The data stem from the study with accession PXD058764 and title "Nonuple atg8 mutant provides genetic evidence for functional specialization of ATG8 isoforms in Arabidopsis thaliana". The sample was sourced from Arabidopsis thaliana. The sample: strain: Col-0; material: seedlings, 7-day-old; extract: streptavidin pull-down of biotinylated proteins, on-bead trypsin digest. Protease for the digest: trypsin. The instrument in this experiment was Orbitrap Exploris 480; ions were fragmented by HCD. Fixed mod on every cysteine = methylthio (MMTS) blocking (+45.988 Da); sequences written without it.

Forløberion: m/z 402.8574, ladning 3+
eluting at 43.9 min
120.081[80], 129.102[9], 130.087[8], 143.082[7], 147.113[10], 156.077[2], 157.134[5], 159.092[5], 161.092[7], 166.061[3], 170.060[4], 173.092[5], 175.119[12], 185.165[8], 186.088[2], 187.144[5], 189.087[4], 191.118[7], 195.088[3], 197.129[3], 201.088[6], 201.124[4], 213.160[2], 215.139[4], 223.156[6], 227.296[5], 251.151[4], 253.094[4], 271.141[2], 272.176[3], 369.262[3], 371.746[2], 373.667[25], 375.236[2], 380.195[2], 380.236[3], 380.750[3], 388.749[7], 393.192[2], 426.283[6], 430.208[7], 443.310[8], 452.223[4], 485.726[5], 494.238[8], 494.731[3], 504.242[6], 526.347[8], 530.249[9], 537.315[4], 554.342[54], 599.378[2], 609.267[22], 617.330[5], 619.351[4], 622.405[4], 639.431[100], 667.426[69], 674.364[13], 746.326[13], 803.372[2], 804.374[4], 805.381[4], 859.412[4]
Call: FAELHDTSMR (0.99)
Modified residues: none; Molecular formula: C51H79N15O17S; Calculated monoisotopic mass: 1205.5499 Da; Mass error: +0.4 ppm; Share of listed intensity explained: 31%; Cleavages seen: 8 of 9; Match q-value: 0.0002; Neutral mass: 1205.550 Da; Stretches of unproven order: S8-M9
Annotation: imm. F (120.081); y1 (175.119); a2 (191.118); y6++ (373.667); int ELH (380.195); y3 (393.192); y7++ (430.208); y8-H2O++ (485.726); y4 (494.238); y8++ (494.731); y9++ (530.249); y5 (609.267); y6 (746.326); y7 (859.412)